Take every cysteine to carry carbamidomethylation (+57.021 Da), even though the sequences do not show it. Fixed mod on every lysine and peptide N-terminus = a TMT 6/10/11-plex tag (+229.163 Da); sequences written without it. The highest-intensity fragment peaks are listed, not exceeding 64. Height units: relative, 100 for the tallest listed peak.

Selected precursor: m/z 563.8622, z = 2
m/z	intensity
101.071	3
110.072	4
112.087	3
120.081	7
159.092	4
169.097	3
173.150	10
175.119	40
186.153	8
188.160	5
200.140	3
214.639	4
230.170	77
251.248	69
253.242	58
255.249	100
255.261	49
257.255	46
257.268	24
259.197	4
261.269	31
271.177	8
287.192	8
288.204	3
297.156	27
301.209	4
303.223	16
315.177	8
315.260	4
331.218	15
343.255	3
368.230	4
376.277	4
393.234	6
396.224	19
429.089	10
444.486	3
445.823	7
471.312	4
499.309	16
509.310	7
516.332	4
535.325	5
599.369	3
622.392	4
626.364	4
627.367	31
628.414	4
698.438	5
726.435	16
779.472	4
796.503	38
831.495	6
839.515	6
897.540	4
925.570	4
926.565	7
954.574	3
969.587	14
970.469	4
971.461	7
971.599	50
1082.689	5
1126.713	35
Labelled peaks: y1 +R at 175.119, y2 +I at 288.204, y5 +QVL at 628.414, y7 +PA at 796.503, b1 +T at 331.218, b3 +PA at 499.309, b4 +Q at 627.367, b5 +V at 726.435, b6 +L at 839.515, y2-NH3 at 271.177, y7-NH3 at 779.472, a1 at 303.223, a3 at 471.312, a4 at 599.369, a5 at 698.438, prec at 1126.713, int PAQ at 297.156, int PAQV at 396.224, int PAQVL at 509.310, int PAQVLI at 622.392, imm(Q) at 101.071, imm(R-NH3) at 112.087, cleaved tag at 230.170
Peptide call: TPAQVLIR (85%) / TPAQVLLR (15%)
Mods: only the fixed ones | Formula: C48[13C]4H92N13[15N]O13 | Theoretical neutral mass: 1125.7073 Da | Precursor mass error: +2.3 ppm | Bond coverage: 6 of 7 | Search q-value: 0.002 | Measured neutral mass: 1125.710 Da

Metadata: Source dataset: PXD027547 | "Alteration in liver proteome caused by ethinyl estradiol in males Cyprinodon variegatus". The sample under study is from Cyprinodon variegatus. Conditions of this sample: run type: fraction series; material: liver; sex: male; TMT mix: 5 ethinyl estradiol 100 ng/L pools and 5 solvent control (DMSO) pools; time: 7 days exposure. Protein digestion was performed with trypsin. Note that the instrument was LTQ Orbitrap Elite.